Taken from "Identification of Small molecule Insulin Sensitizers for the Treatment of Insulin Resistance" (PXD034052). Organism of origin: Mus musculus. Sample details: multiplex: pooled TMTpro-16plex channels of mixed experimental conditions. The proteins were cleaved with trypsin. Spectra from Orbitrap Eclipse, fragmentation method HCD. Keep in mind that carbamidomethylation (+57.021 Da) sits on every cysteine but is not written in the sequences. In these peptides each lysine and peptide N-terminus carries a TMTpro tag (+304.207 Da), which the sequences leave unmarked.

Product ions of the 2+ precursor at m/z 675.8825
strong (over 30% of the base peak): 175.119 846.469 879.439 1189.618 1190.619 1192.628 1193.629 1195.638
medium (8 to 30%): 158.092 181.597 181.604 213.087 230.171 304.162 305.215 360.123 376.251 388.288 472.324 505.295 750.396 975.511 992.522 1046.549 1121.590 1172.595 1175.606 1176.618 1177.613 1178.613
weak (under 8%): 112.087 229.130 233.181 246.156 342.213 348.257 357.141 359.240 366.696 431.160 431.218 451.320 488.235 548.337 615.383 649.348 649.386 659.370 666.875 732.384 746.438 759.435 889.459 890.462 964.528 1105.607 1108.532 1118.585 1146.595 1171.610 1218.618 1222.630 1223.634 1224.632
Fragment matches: 175.119 -> y1 | 246.156 -> y2 | 359.240 -> y3 | 472.324 -> y4 | 759.435 -> y7 | 846.469 -> y8 | 975.511 -> y9 | 376.251 -> b1 | 505.295 -> b2 | 649.348 -> b4 | 750.396 -> b5 | 879.439 -> b6 | 992.522 -> b7 | 1105.607 -> b8 | 158.092 -> y1-NH3 | 229.130 -> y2-NH3 | 342.213 -> y3-NH3 | 732.384 -> b5-H2O | 348.257 -> a1 | 964.528 -> a7 | 666.875 -> p-H2O^2 | 112.087 -> immonium R-NH3 | 305.215 -> whole tag
Peptide: AESGTELLAR
Match probability: 99%
Next best: none close
Chemical formula: C51[13C]7H100N14[15N]2O20; Theoretical neutral mass: 1349.7475 Da; Intensity explained: 30%; Protein: DNA repair protein XRCC2 (Xrcc2, Q9CX47); Protein positions: 8-17; Protein's organism: Mus musculus; Neutral mass: 1349.750 Da; Stretches of unproven order: none